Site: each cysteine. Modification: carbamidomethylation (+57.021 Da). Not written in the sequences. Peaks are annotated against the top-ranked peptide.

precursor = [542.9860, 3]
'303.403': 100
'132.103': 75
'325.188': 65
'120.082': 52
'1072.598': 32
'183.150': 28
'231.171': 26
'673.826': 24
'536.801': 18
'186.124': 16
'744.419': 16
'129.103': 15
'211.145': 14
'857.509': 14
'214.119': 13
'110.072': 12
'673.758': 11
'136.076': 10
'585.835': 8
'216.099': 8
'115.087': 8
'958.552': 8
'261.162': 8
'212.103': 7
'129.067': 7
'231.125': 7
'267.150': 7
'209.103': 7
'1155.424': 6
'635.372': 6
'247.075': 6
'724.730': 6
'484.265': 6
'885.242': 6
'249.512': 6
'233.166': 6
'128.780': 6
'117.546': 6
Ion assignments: y1 at 132.103, y2 at 231.171, b4 at 484.265, b6 at 744.419, b7 at 857.509, b8 at 958.552, b9 at 1072.598, b9++ at 536.801, internal NPL at 325.188, immonium H at 110.072, immonium F at 120.082
Candidates, best first:
* AKHFFLLTNPLNVL (99%)
Calculated monoisotopic mass: 1625.9293 Da; Explained intensity: 48%; Backbone bonds with an ion: 7 of 13; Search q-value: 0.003; From protein: Sideroflexin-1-3 (Sfxn1-3, Q9VN13); Location: 23-36; Observed mass: 1625.936 Da; Termini: one end was not made by the enzyme

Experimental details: Taxon: Drosophila melanogaster. The digestion used trypsin. The method of fragmentation was HCD.